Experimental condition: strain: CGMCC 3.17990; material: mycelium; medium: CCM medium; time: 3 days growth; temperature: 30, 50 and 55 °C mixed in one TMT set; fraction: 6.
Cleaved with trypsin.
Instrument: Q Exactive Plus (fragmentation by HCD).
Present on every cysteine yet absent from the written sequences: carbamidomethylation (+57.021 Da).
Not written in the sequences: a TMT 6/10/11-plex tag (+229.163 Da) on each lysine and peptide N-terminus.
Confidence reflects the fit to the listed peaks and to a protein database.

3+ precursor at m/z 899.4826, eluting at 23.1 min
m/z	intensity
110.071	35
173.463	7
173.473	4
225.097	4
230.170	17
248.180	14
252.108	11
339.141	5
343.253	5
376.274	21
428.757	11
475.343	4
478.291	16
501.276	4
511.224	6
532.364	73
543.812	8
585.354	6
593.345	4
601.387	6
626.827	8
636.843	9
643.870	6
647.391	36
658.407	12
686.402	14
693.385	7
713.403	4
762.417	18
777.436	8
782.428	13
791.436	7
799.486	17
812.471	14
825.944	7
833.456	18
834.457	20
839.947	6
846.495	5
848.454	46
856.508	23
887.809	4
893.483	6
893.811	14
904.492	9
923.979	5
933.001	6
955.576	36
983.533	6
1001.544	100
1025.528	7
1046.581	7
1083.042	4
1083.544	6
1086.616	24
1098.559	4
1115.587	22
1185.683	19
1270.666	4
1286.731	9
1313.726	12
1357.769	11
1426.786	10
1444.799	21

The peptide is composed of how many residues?
Residues: 23.

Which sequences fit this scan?
1. LGGQTIGVMVTASHNPAADN(+0.98)GVK	very high

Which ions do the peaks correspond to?
1001.544 is y8+, 532.364 is y3+, 848.454 is b15++, 647.391 is y4+, 955.576 is b8+, 110.071 is Imm-H, 1086.616 is b9+, 856.508 is b7+, 1115.587 is y9+, 376.274 is y1+, 1444.799 is b13+, 1185.683 is b10+, 833.456 is y6+, 762.417 is y5+, 230.170 is whole tag, 799.486 is b6+, 686.402 is b5+, 893.811 is prec-NH3+++, 782.428 is b14-H2O++, 658.407 is a5+, 1357.769 is b12+, 252.108 is HN internal, 1426.786 is b13-H2O+, 904.492 is y7+, 1286.731 is b11+, 626.827 is y10++, 791.436 is b14++, 1025.528 is b19++, 983.533 is y8-H2O+, 893.483 is prec-H2O+++, 1083.544 is b20++ isotope, 585.354 is b4+, 839.947 is b15-NH3++, 339.141 is SHN internal, 343.253 is b1+, 923.979 is b17-NH3++, 475.343 is y2+, 225.097 is SH internal, 501.276 is y8++, 1083.042 is b20++, 1098.559 is y9-NH3+